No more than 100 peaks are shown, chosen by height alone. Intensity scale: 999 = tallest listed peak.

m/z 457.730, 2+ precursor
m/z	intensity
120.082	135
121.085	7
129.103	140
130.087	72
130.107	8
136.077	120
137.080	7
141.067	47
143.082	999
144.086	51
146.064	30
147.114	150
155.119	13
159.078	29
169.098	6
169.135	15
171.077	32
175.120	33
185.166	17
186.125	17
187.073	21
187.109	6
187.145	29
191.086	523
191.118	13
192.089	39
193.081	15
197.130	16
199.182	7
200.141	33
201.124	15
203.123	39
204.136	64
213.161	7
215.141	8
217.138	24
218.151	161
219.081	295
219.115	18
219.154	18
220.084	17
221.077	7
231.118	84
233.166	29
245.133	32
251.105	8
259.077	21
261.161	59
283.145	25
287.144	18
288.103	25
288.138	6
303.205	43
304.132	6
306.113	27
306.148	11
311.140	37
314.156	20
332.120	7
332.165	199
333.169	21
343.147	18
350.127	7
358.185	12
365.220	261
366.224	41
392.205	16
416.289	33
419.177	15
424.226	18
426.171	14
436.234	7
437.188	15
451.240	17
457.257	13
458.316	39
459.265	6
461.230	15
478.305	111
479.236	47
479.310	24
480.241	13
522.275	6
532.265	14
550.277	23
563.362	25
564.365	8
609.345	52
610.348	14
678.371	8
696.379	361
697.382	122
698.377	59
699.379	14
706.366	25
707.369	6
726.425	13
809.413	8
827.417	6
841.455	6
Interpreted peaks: 120.082 Imm-F, 121.085 Imm-F 13C, 129.103 y1-H2O, 130.087 y1-NH3, 130.107 y1-H2O 13C, 147.114 y1, 191.086 a2, 191.118 int. FA-CO, 192.089 a2 13C, 200.141 y2-H2O, 201.124 y2-NH3, 217.138 int. MI-CO, 218.151 y2, 219.081 b2, 219.115 int. FA, 219.154 y2 13C, 220.084 b2 13C, 233.166 int. IF-CO, 245.133 int. MI, 261.161 int. IF, 288.103 b3-H2O, 306.113 b3, 314.156 int. SMI-H2O, 332.165 int. SMI, 333.169 int. SMI 13C, 365.220 y3, 366.224 y3 13C, 392.205 int. MIF, 478.305 y4, 479.236 int. SMIF, 479.310 y4 13C, 480.241 int. SMIF 13C, 609.345 y5, 610.348 y5 13C, 678.371 y6-H2O, 696.379 y6, 697.382 y6 13C, 809.413 y7-H2O, 827.417 y7
Ranking:
1. SMSMIFAK (99%)
Modifications: none; Elemental formula: C40H67N9O11S2; Theoretical neutral mass: 913.4401 Da; Share of listed intensity explained: 58%; Bonds covered: 7 of 7; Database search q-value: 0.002; Precursor neutral mass: 913.445 Da; Stretches of unproven order: none

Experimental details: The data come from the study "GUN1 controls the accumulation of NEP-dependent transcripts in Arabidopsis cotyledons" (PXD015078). Species sampled: Arabidopsis thaliana. Soluble proteins from ground 6 DAS seedlings in HEPES buffer, short SDS-PAGE, in-gel trypsin digestion; nanoLC on a 40 cm C18 column, 60 min gradient, Q Exactive HF DDA (top 30). The sample: strain: Col-0; genotype: wild type; material: seedlings (cotyledons); treatment: lincomycin; time: 6 days after sowing; extract: soluble protein fraction. The proteins had been digested by trypsin.